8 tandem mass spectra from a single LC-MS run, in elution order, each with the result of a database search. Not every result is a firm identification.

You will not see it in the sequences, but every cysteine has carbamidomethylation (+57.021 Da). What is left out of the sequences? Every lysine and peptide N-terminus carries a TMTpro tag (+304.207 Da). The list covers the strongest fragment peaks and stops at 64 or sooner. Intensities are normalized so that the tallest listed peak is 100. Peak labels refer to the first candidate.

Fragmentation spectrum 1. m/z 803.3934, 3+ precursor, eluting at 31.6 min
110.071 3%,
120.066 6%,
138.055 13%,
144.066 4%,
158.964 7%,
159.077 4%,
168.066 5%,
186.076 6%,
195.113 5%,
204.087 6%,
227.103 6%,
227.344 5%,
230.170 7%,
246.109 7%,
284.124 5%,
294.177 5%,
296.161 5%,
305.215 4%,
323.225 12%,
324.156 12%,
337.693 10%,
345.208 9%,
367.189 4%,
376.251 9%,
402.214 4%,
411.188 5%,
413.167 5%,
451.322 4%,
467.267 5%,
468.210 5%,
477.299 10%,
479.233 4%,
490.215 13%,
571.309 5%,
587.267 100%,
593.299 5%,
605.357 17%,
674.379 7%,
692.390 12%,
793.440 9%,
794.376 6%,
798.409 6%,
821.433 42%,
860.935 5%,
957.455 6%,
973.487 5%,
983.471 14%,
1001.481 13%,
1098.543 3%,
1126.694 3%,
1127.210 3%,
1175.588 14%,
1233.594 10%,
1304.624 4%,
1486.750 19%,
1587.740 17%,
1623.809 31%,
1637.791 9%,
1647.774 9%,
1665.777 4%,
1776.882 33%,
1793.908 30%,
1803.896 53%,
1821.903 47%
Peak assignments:
y1: 120.066
y5: 490.215
y6: 587.267
y11: 1175.588
y12: 1304.624
y15: 1587.740
y15^2: 794.376
b1: 376.251
b2: 477.299
b3: 605.357
b4: 692.390
b5: 821.433
b9: 1233.594
b11: 1486.750
b12: 1623.809
b13^2: 860.935
b14: 1821.903
y2-H2O: 159.077
y3-H2O: 246.109
b4-H2O: 674.379
b14-H2O: 1803.896
a5: 793.440
a14: 1793.908
int(PP): 195.113
int(EP): 227.103
int(EPG): 284.124
int(PTP): 296.161
int(PPE): 324.156
int(PPES): 411.188
int(EPGE): 413.167
int(PPESG): 468.210
H immonium: 110.071
cleaved tag: 305.215
Peptide call: ATQSEPGEEPRHPTPPESGT
Confidence: 0.99

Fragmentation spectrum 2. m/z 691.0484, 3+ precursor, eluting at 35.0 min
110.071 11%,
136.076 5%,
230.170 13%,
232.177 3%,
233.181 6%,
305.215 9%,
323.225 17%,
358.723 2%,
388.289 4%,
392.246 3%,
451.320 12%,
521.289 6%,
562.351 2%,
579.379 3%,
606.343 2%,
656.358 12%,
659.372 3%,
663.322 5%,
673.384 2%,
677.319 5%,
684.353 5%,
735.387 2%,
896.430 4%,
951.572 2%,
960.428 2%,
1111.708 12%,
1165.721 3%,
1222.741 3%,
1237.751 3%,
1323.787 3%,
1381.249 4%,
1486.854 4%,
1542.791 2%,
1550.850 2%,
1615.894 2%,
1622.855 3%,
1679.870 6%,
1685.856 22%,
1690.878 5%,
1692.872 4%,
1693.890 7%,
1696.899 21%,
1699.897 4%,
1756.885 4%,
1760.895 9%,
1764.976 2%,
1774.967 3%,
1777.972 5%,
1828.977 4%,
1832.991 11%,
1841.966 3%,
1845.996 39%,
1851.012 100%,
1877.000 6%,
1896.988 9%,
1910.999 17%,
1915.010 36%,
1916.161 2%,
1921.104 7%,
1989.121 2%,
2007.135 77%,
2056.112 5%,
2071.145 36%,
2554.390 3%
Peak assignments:
y1: 451.320
y5: 1111.708
y8: 1550.850
b1: 392.246
b2: 521.289
b3: 684.353
b5: 960.428
y6-H2O: 1222.741
y7-CH4SO: 1323.787
y8-CH4SO: 1486.854
y9-CH4SO: 1615.894
b5-CH4SO: 896.430
a3: 656.358
Y immonium: 136.076
cleaved tag: 305.215
Peptide call: SEYM[Oxidation]EGGNKK
Confidence: 0.90

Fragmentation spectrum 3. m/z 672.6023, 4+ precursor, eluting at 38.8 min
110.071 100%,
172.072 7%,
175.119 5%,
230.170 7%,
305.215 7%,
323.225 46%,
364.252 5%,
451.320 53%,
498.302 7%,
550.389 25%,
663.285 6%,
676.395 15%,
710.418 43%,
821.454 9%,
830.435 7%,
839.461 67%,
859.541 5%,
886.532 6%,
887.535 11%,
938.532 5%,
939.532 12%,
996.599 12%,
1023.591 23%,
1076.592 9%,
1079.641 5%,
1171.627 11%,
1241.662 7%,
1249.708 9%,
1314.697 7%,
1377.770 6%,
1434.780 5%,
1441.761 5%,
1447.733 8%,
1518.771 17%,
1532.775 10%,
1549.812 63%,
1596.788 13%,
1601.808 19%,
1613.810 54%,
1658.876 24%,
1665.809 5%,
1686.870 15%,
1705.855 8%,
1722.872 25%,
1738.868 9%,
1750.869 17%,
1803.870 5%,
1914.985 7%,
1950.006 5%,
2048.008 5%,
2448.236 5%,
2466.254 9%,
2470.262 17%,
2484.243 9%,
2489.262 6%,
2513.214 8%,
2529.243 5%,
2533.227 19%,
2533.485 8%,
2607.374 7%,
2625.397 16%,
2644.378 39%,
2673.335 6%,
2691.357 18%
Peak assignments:
y1: 451.320
y2: 550.389
y3: 710.418
y4: 839.461
y5: 938.532
b4: 676.395
b6: 886.532
b7: 1023.591
b9: 1241.662
y4-H2O: 821.454
H immonium: 110.071
cleaved tag: 305.215
Peptide call: NGLSPLHM[Oxidation]AAQGDHVECVK
Confidence: 0.99

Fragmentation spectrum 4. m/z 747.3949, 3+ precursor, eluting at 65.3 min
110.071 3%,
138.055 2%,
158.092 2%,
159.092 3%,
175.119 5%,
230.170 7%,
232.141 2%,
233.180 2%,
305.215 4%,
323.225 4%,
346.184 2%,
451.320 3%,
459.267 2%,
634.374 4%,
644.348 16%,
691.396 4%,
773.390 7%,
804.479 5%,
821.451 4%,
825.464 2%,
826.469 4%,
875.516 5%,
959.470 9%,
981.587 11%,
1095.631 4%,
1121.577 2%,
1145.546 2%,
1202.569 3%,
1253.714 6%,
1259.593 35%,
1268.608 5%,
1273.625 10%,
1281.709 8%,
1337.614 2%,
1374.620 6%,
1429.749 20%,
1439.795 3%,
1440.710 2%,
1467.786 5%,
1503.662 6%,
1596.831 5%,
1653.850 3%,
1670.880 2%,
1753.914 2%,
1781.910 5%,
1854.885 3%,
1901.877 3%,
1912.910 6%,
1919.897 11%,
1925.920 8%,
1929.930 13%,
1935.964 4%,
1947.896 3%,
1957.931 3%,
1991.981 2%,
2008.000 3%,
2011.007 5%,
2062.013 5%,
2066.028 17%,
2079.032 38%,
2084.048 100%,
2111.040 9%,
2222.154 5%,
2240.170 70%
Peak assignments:
y1: 175.119
y2: 232.141
y3: 346.184
y4: 459.267
y6: 644.348
y7: 773.390
y8: 959.470
y9: 1145.546
y10: 1202.569
y11: 1259.593
y12: 1374.620
y13: 1503.662
b3: 981.587
b5: 1095.631
b6: 1281.709
b7: 1467.786
b8: 1596.831
b9: 1653.850
b10: 1781.910
y1-NH3: 158.092
a6: 1253.714
a7: 1439.795
a10: 1753.914
precursor: 2240.170
W immonium: 159.092
cleaved tag: 305.215
Peptide call: KEDGGWWEGQINGR
Confidence: 0.99

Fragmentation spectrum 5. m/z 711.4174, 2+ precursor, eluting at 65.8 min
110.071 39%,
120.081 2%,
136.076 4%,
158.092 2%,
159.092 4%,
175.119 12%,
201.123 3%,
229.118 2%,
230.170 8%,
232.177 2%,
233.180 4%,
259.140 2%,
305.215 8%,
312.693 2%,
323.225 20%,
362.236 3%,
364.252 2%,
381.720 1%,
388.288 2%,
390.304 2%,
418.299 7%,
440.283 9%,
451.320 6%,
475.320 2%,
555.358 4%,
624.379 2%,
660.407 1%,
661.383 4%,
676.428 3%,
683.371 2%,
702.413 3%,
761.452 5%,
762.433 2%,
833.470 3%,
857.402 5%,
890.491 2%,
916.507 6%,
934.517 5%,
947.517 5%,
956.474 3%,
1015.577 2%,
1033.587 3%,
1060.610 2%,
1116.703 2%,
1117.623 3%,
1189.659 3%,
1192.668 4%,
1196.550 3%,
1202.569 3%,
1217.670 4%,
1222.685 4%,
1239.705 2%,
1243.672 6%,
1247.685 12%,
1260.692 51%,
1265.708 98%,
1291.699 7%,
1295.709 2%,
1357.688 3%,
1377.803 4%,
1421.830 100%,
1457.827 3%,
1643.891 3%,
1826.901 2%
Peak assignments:
y1: 175.119
y6: 660.407
y7: 761.452
y8: 890.491
y9: 947.517
y10: 1060.610
b1: 362.236
b2: 475.320
b4: 661.383
b5: 762.433
b6: 833.470
b7: 934.517
b8: 1033.587
y1-NH3: 158.092
y2-NH3: 259.140
b7-H2O: 916.507
b8-H2O: 1015.577
precursor-H2O^2: 702.413
precursor: 1421.830
cleaved tag: 305.215
Peptide call: GLGETATVLTR
Confidence: 0.90

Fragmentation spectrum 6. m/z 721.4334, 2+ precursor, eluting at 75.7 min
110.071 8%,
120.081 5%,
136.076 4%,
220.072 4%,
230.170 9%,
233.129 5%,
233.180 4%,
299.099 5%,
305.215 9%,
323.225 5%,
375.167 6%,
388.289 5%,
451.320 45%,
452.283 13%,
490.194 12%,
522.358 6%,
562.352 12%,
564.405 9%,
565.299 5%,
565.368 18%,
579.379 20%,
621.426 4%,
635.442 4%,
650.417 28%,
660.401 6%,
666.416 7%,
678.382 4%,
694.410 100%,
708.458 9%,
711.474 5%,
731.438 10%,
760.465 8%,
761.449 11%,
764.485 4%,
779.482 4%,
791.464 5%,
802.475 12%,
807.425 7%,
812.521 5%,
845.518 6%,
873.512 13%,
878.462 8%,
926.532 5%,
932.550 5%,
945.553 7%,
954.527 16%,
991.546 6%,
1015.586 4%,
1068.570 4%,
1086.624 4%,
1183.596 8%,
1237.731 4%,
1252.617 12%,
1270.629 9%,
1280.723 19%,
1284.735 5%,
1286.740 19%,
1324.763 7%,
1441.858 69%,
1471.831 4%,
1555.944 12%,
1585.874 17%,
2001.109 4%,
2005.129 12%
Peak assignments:
y1: 451.320
y2: 564.405
y3: 635.442
y4: 764.485
b2: 565.299
b3: 678.382
b4: 807.425
b5: 878.462
b6: 991.546
precursor: 1441.858
cleaved tag: 305.215
Peptide call: MEIEAIK
Confidence: 0.60
Other contenders: EMLEALK (prob. 0.30)
More than one sequence is compatible with the scan.

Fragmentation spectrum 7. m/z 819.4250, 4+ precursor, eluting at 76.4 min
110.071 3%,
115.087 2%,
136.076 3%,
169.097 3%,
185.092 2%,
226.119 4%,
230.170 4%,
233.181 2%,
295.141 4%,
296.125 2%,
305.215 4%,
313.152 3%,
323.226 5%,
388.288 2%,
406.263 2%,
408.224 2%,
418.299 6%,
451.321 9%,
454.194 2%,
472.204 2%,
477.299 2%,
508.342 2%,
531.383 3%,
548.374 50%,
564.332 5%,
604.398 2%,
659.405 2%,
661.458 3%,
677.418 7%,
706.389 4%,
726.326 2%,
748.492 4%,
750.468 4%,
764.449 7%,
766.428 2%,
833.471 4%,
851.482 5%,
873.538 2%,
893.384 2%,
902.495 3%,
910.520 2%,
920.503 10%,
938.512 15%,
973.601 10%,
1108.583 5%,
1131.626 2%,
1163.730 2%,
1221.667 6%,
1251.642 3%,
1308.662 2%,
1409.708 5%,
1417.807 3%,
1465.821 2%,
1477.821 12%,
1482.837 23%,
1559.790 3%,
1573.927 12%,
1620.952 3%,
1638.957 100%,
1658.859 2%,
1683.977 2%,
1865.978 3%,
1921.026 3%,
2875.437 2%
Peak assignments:
y1: 451.321
y2: 548.374
y3: 661.458
y4: 748.492
y6: 973.601
y15: 1865.978
b1: 406.263
b2: 477.299
b3: 564.332
b4: 677.418
b5: 764.449
b6: 851.482
b7: 938.512
b10: 1251.642
b11: 1308.662
b12: 1409.708
b4-H2O: 659.405
b6-H2O: 833.471
b7-H2O: 920.503
b14-H2O: 1559.790
b15-H2O: 1658.859
a7: 910.520
int(PQS-H2O): 295.141
int(PQS): 313.152
int(PSEGT): 472.204
Y immonium: 136.076
cleaved tag: 305.215
Peptide call: TASISSSPSEGTPAVGSYGCTPQSLPK
Confidence: 0.99

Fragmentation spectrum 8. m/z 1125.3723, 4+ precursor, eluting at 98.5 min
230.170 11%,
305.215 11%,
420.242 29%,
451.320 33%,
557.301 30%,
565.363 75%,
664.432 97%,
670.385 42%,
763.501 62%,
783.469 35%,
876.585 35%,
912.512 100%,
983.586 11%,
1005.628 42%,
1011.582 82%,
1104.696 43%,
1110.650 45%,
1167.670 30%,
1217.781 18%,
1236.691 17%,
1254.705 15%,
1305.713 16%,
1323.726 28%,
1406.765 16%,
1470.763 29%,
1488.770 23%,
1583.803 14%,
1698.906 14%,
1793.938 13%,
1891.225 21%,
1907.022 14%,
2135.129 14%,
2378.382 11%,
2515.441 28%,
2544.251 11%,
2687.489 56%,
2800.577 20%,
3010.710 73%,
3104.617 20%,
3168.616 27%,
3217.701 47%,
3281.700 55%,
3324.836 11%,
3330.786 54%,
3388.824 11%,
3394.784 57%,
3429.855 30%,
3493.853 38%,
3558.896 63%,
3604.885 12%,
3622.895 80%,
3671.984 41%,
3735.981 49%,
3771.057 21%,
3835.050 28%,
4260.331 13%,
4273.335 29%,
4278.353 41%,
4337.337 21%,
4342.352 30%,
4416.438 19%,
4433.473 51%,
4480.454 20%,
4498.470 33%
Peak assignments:
y1: 451.320
y2: 565.363
y3: 664.432
y4: 763.501
y5: 876.585
y6: 1005.628
y7: 1104.696
y8: 1217.781
y11: 1891.225
y15: 2378.382
y16: 2515.441
y18: 2687.489
y19: 2800.577
y21: 3010.710
y25: 3388.824
b1: 420.242
b2: 557.301
b3: 670.385
b4: 783.469
b5: 912.512
b6: 1011.582
b7: 1110.650
b8: 1167.670
b9: 1254.705
b11: 1488.770
b13: 1698.906
b23: 3168.616
b24: 3281.700
b25: 3394.784
b26: 3493.853
b27: 3622.895
b28: 3735.981
b29: 3835.050
y25-CH4SO: 3324.836
b9-H2O: 1236.691
b10-H2O: 1323.726
b11-H2O: 1470.763
b21-CH4SO: 2544.251
b23-CH4SO: 3104.617
b24-CH4SO: 3217.701
b25-CH4SO: 3330.786
b26-CH4SO: 3429.855
b27-CH4SO: 3558.896
b27-H2O: 3604.885
b28-CH4SO: 3671.984
b29-CH4SO: 3771.057
a6: 983.586
precursor: 4498.470
cleaved tag: 305.215
Peptide call: DHIIEVVGSSM[Oxidation]PLIGDHQDEDKQLIVELVVNK
Confidence: 0.99

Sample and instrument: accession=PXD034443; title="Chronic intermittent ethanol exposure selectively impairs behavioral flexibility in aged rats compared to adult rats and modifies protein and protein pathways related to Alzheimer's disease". The sample was taken from Rattus norvegicus. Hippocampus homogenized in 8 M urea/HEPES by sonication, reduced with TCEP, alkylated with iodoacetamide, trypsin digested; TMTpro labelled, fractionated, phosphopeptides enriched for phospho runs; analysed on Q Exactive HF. Sample details: material: hippocampus; time: young adult (8 weeks old at start); tmt mix: ethanol gavage and water gavage rats; fraction: 2. Proteolytic enzyme: trypsin. The data come from Q Exactive HF.